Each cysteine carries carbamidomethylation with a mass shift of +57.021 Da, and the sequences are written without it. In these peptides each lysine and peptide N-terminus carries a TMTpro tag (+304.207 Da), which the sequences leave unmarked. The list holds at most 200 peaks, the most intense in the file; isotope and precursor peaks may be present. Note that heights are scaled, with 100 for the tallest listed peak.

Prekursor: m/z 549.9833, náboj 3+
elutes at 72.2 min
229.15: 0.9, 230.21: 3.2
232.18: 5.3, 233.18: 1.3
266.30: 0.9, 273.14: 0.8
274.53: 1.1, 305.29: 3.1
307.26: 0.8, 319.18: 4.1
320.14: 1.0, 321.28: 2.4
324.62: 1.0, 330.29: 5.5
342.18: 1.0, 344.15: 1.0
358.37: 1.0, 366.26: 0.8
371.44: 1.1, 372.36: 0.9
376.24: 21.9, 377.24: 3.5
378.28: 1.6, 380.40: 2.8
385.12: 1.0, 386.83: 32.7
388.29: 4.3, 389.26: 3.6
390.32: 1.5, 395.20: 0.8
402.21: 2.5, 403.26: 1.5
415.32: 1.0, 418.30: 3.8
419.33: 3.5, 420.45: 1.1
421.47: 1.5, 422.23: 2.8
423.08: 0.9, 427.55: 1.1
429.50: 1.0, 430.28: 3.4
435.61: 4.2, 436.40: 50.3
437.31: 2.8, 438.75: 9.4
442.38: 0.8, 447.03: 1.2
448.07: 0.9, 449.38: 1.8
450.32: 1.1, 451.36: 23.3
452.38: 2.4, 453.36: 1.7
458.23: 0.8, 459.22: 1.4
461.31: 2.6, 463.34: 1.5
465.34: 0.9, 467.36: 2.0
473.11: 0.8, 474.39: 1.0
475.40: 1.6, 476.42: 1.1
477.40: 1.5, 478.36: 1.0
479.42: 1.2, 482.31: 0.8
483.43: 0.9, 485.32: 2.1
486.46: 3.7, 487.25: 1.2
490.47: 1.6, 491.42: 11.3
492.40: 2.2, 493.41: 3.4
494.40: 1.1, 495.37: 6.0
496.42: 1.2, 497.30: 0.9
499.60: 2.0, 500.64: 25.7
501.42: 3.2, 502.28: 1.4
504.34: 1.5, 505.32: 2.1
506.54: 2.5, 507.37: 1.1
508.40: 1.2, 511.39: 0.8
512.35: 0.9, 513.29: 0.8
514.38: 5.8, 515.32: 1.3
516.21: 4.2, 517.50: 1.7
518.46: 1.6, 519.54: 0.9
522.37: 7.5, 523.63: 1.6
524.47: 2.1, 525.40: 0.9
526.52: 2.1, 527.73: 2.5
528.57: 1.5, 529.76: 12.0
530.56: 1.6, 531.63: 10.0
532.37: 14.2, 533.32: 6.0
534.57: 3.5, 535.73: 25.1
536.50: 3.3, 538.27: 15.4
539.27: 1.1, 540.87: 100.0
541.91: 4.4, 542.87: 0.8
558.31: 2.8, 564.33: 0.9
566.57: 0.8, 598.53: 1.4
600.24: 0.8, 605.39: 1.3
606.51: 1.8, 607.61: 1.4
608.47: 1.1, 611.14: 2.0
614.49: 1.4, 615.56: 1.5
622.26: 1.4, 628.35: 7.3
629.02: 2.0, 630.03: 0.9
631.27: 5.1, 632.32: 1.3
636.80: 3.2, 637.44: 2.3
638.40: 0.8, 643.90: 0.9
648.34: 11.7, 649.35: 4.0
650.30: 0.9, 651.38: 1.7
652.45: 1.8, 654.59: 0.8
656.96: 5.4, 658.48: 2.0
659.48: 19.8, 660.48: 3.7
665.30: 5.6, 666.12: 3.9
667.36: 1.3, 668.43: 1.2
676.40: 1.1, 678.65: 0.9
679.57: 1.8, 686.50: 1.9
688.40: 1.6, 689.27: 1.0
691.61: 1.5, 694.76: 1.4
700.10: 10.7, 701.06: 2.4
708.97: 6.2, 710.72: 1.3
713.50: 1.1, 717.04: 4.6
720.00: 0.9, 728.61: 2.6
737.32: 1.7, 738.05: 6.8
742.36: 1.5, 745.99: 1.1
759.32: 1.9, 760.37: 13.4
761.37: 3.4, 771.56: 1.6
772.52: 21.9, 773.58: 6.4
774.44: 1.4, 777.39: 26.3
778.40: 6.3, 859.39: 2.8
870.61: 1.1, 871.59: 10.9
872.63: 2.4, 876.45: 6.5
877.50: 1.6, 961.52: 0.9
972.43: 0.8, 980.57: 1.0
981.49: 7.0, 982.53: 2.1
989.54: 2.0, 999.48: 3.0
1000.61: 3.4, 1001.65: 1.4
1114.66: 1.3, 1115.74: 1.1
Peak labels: 232.18 = y2, 319.18 = y3, 376.24 = y4, 377.24 = y4+i, 386.83 = b4(2+), 418.30 = b1, 436.40 = b5(2+), 438.75 = y8(2+), 495.37 = y9(2+), 500.64 = b6(2+), 648.34 = y6, 649.35 = y6+i, 659.48 = b3, 660.48 = b3+i, 700.10 = b10-H2O(2+), 708.97 = b10(2+), 760.37 = y7-NH3, 761.37 = y7-NH3+i, 772.52 = b4, 773.58 = b4+i, 777.39 = y7, 778.40 = y7+i, 871.59 = b5, 872.63 = b5+i, 876.45 = y8, 877.50 = y8+i, 989.54 = y9, 1000.61 = b6, 1001.65 = b6+i
Interpretation: LLQLVEDR[Deamidated]GSGR [0.90]
Molecular formula: C64[13C]7H123N19[15N]2O23
Monoisotopic mass: 1646.9276 Da
Intensity explained: 38%
Taxon: Homo sapiens
Observed mass: 1646.928 Da
Residues the ladder does not order: L2-Q3, D7-R8, G11-R12

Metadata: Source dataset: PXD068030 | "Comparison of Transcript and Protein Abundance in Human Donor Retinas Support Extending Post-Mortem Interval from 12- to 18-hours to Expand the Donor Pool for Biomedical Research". Origin (species): Homo sapiens. The peptides come from proteins digested with trypsin. Mass spectrometer Orbitrap Eclipse, fragmentation CID. Fragment masses are of low resolution, good to about 0.5 m/z.